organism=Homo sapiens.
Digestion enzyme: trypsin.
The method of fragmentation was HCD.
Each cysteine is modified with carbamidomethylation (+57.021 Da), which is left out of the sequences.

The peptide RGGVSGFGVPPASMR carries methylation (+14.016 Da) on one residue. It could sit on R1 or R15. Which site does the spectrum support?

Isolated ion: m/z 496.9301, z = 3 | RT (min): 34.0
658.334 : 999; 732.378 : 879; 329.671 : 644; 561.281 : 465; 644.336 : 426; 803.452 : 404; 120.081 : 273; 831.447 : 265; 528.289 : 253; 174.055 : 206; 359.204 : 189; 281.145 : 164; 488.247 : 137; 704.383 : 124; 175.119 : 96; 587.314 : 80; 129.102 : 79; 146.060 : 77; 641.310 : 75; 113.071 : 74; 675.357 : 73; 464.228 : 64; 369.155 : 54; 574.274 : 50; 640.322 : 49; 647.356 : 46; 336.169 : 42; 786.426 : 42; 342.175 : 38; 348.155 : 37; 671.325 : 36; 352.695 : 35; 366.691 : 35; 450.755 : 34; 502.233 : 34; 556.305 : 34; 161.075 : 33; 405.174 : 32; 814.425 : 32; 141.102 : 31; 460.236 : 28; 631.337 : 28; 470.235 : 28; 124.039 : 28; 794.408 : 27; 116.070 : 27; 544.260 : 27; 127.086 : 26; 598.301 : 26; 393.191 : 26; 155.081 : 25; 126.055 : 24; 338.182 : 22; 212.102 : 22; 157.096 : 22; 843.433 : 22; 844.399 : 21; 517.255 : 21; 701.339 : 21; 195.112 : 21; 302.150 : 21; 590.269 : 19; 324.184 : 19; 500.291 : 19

The fragment evidence, y6++ at 329.671, y5 at 561.281 and b8 at 732.378, agrees with R1 but not with R15. The residue carrying it is R1: R(me)GGVSGFGVPPASMR.

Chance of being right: 99%
Explained peaks: 658.334 = y6, 732.378 = b8, 329.671 = y6++, 561.281 = y5, 803.452 = a9, 120.081 = immonium F, 831.447 = b9, 528.289 = b6, 281.145 = y5++, 704.383 = a8, 175.119 = y1, 129.102 = int. GV-CO, 641.310 = y6-NH3, 675.357 = b7, 464.228 = y4, 640.322 = y6-H2O, 366.691 = b8++, 814.425 = y8, 544.260 = y5-NH3, 393.191 = y3, 338.182 = b7++, 157.096 = int. GV, 195.112 = int. PP, 500.291 = a6